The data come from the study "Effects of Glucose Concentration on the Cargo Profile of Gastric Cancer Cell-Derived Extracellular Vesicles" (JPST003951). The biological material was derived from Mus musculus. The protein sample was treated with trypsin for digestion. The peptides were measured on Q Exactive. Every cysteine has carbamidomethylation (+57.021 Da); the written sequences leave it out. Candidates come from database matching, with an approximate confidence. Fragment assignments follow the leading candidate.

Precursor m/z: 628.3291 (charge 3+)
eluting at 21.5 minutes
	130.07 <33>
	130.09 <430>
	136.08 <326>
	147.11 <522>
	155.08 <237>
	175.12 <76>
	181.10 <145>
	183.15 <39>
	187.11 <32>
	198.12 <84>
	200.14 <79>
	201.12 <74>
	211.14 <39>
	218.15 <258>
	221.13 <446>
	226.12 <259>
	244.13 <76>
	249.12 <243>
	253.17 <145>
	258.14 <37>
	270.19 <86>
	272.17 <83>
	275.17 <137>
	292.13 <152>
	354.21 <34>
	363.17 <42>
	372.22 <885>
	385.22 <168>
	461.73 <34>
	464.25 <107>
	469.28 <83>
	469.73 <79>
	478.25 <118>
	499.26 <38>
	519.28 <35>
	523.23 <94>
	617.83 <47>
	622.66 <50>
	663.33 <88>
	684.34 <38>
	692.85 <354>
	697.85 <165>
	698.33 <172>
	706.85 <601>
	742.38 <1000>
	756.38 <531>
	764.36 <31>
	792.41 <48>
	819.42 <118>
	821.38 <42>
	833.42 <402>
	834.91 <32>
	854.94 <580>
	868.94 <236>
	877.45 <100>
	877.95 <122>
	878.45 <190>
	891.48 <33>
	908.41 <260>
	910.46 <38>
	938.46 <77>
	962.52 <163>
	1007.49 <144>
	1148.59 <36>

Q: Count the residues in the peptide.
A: 16 residues.

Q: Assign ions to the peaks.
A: y1 +K 147.11, y2 +A 218.15, y3 +G 275.17, y4 +P 372.22, b2 +IR 270.19, b3 +D 385.22, b4 +N 499.26, b7 2+ +WNR 478.25, b10 2+ +PIC 663.33, b11 2+ +S 706.85, b12 2+ +V 756.38, b14 2+ +PG 833.42, b15 2+ +A 868.94, y1-NH3 130.09, y2-H2O 200.14, y2-NH3 201.12, y3-NH3 258.14, y4-H2O 354.21, y12-NH3 2+ 684.34, b2-NH3 253.17, b7-NH3 938.46, b7-NH3 2+ 469.73, b9-NH3 1148.59, b11-NH3 2+ 698.33, parent-NH3 3+ 622.66, internal-PG 155.08, internal-PI-CO 183.15, internal-SV 187.11, internal-PI 211.14, internal-PGA 226.12

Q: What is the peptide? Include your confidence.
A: IRDNWNRPICSVPGAK
Confidence in the match: very high

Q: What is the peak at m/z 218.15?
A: m/z 218.15 is y2: the last 2 residues (AK), charge 1+.

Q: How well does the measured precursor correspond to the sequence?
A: The m/z should be 628.3283 in theory, so the error is +1.2 ppm.

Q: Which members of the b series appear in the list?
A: b2, b3, b4, b7, b10, b11, b12, b14 and b15.